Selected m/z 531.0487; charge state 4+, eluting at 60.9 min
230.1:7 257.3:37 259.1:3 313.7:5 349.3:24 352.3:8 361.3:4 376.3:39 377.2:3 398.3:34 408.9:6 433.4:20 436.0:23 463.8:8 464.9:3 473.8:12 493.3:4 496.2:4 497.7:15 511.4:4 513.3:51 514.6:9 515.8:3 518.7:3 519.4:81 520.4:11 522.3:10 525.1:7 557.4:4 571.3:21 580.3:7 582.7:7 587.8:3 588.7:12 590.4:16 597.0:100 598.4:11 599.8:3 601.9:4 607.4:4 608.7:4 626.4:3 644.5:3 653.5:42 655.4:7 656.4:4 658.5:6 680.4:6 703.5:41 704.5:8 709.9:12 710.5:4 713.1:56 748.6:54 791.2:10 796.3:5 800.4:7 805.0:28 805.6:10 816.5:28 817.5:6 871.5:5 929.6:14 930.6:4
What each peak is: 376.3 y1 +K[TMT6plex], 513.3 y2 +H, 257.3 y2++, 626.4 y3 +I, 349.3 y4++ +A, 463.8 y6++ +ND, 597.0 y8++ +HE, 398.3 y8+++, 653.5 y9++ +L, 436.0 y9+++, 709.9 y10++ +L, 473.8 y10+++, 519.4 b3 +[TMT6plex]-SSD, 590.4 b4 +A, 703.5 b5 +L, 816.5 b6 +L, 929.6 b7 +L, 598.4 b9++ +HE, 655.4 b10++ +N, 713.1 b11++ +D, 748.6 b12++ +A, 805.0 b13++ +I, 377.2 y1 13C, 520.4 b3 13C, 704.5 b5 13C, 817.5 b6 13C, 930.6 b7 13C
Shortlist: {"[TMT6plex]-SSDALLLHENDAIHK[TMT6plex]": 0.99}
Mods: a TMT 6/10/11-plex tag on the N-terminus and a TMT 6/10/11-plex tag on K15 | Molecular formula: C87[13C]8H155N23[15N]2O29 | Theoretical neutral mass: 2120.1632 Da | Error: +1.2 ppm | Intensity explained: 76% | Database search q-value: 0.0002 | Order taken from the database: S1-D3, H8-E9

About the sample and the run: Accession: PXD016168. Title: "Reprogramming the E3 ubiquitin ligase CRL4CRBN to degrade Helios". Origin (species): Homo sapiens. Conditions of this sample: run type: fraction series; strain: Jurkat; material: cells; health: T-cell acute lymphoblastic leukemia cell line; time: 4 hours; tmt channels: vehicle (DMSO) x3, ALV1 1 µM, ALV2 1 µM; fraction: 23. The protease used was trypsin. Which instrument and fragmentation? Orbitrap Fusion Lumos and CID. MS2 resolution: low (0.5 m/z tolerance).